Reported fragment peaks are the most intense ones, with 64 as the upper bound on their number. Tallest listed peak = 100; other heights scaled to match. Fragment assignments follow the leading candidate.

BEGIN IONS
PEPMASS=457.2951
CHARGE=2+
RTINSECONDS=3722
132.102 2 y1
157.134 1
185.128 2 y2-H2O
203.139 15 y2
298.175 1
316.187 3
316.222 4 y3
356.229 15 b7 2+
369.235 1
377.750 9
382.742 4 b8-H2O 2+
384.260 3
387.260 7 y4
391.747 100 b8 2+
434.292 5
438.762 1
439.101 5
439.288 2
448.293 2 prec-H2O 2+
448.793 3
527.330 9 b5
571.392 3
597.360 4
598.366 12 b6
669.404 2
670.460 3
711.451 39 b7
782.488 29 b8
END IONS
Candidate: RSLGLALAL
Probability correct: 0.45
Close rivals: REKLALAL 0.45; VARSLALAL 0.10
Observed mass: 912.576 Da

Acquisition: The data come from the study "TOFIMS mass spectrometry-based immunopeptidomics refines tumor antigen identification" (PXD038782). Sample source (organism): Homo sapiens. The sample: extract: HLA ligand immunoaffinity purification; method: Orbitrap Fusion Lumos DDA. Enzyme field: none; sample not digested. For these spectra the fragmentation method was CID.